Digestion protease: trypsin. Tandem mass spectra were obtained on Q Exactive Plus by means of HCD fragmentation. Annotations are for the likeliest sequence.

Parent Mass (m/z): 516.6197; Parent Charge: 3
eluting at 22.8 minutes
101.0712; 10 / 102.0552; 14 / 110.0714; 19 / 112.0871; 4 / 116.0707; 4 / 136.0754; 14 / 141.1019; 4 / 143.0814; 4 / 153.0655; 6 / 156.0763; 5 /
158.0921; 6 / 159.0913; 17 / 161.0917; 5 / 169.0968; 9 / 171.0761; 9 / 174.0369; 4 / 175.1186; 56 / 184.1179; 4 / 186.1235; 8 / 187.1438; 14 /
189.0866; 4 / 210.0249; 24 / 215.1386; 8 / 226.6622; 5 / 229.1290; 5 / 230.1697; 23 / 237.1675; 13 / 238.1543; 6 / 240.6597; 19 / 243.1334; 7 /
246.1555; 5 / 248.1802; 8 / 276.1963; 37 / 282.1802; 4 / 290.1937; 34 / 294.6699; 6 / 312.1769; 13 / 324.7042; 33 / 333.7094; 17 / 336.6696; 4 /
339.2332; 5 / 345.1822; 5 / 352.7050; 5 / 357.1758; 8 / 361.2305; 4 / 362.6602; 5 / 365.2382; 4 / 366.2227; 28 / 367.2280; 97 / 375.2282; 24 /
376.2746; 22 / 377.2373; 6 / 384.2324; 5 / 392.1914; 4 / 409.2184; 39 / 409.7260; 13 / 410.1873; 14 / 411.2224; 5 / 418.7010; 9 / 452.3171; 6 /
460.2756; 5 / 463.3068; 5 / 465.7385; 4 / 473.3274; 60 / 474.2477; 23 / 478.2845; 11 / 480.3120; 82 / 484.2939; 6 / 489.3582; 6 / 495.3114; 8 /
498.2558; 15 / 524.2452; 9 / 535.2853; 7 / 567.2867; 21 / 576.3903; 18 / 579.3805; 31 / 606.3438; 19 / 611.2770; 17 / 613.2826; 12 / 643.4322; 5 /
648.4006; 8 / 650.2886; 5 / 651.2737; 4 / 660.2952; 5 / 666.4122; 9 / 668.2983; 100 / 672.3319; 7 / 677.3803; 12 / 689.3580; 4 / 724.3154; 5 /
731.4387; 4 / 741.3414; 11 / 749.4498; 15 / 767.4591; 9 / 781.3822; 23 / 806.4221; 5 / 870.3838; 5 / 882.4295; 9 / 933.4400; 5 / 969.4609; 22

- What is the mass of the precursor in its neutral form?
  Taking the proton mass 1.00728 off the m/z and then multiplying by 3 gives 1546.837 Da.

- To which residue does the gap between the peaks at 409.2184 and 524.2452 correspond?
  The peaks are 115.0268 apart, matching aspartate (D) with residue mass 115.0269.

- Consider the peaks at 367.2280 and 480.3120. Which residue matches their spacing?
  Measured gap 113.0840 versus residue mass 113.0841: a match to leucine or isoleucine (L/I).

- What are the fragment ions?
  y1 = 175.1186, y2 = 246.1555, y3 = 409.2184, y4 = 524.2452, y5 = 611.2770, y6 = 668.2983, y7 = 781.3822, y8 = 882.4295, y9 = 969.4609, b1 = 367.2280, b1++ = 184.1179, b2 = 480.3120, b2++ = 240.6597, b3 = 579.3805, b3++ = 290.1937, b4 = 666.4122, b4++ = 333.7094, b5 = 767.4591, b5++ = 384.2324, y1-NH3 = 158.0921, y2-NH3 = 229.1290, y3-NH3 = 392.1914, y6-H2O = 650.2886, y6-NH3 = 651.2737, b4-H2O = 648.4006, b4-H2O++ = 324.7042, b5-H2O = 749.4498, b5-H2O++ = 375.2282, b7-H2O++ = 460.2756, a1 = 339.2332, a2 = 452.3171, int ST-CO = 161.0917, int ST-H2O = 171.0761, int TL-CO = 187.1438, int ST = 189.0866, int TL = 215.1386, immonium H = 110.0714, immonium R-NH3 = 112.0871, immonium Y = 136.0754, intact tag = 230.1697

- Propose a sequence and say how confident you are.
  (+229.16)-HIVSTLGSDYAR
Confidence: firm, 99%

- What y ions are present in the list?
  y1, y2, y3, y4, y5, y6, y7, y8 and y9.

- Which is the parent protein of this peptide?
  Alpha-1,4 glucan phosphorylase (DQK91_00720, A0A6P1ZKK9), residues 43 to 54.

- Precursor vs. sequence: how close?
  Calculated m/z: 516.6175; error: +4.3 ppm.